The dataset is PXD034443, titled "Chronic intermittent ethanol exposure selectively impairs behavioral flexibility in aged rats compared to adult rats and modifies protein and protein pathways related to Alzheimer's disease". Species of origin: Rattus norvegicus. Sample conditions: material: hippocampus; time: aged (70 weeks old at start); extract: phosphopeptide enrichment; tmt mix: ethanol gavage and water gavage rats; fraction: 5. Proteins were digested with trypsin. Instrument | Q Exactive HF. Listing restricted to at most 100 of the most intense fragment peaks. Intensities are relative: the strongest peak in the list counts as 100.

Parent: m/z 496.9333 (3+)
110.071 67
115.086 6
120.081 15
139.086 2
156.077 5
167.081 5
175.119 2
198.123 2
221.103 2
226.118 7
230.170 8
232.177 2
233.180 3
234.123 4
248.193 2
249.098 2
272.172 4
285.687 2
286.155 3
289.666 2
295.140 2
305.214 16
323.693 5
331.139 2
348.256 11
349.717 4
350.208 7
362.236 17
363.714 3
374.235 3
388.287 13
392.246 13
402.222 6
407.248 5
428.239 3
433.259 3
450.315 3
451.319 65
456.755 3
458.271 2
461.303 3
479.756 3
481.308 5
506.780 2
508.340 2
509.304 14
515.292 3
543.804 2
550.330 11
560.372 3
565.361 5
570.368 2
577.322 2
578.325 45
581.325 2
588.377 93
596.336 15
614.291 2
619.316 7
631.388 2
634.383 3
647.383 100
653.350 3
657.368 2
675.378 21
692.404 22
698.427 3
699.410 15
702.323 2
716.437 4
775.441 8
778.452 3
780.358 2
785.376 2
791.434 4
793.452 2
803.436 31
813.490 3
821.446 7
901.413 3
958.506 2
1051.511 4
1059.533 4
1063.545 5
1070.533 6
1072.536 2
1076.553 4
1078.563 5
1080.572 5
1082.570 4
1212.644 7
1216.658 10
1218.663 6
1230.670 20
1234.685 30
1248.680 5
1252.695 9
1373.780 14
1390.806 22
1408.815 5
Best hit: (tmtpro)-GFS(ph)PQHK(tmtpro)
How sure: firm
Mods: a TMTpro tag on the N-terminus, phosphorylation on S3 and a TMTpro tag on K7; Calculated monoisotopic mass: 1487.7783 Da; Error: -0.2 ppm; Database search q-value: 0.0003; Protein match: Protein phosphatase 3 catalytic subunit alpha (Ppp3ca, P63329); Protein's organism: Rattus norvegicus
Fragment assignments: immonium H (110.071), immonium F (120.081), int(PQ-28) (198.123), int(PQ) (226.118), tag ion (305.214), y3-17^2 (350.208), b1 (362.236), y4^2 (407.248), y1 (451.319), a2 (481.308), b2 (509.304), y6-98^2 (515.292), y2-18 (570.368), b3-98 (578.325), y2 (588.377), b4-98 (675.378), y3-18 (698.427), y3-17 (699.410), y3 (716.437), b5-98 (803.436), y4 (813.490), b5 (901.413)